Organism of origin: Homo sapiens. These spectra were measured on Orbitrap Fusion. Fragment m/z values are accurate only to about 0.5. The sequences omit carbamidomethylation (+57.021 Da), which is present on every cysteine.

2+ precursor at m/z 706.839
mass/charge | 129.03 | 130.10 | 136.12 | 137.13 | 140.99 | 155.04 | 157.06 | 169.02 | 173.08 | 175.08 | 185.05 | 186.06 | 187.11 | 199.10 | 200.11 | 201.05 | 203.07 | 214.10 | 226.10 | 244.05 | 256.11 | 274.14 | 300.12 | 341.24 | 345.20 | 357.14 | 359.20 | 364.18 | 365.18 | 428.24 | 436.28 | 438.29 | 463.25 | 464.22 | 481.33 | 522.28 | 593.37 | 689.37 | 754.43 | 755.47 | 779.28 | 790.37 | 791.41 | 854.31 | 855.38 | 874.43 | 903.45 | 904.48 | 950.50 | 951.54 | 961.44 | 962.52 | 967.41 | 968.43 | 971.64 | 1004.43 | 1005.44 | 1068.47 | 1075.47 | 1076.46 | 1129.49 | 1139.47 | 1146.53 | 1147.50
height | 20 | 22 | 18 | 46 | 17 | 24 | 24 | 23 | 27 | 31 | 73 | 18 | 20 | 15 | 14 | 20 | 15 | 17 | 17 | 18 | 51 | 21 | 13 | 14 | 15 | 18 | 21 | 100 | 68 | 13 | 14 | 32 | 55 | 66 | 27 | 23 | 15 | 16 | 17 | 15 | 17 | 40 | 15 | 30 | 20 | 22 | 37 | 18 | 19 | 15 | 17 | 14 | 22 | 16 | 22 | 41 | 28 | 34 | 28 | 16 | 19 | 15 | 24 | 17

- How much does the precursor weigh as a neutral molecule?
  It is 1411.663 Da, since (m/z − 1.00728) × 2 gives that value.

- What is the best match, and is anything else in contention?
  TTAATLM[+15.9949]NAYSSR[+10.0083] - 99%

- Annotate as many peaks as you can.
  immonium Y 136.12 | a2 175.08 | y1 185.05 | b2 203.07 | b3-18 256.11 | b3 274.14 | y3-18 341.24 | b4 345.20 | y3 359.20 | b5-18 428.24 | y4 522.28 | y5 593.37 | y7 854.31 | y7+i 855.38 | b9-17 874.43 | y8 967.41 | y8+i 968.43 | y9 1068.47 | y10 1139.47

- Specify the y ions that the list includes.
  y1, y3, y4, y5, y7, y8, y9 and y10.

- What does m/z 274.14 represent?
  That peak, m/z 274.14, is b3: the first 3 residues (TTA), charge 1+.

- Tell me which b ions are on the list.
  b2, b3 and b4.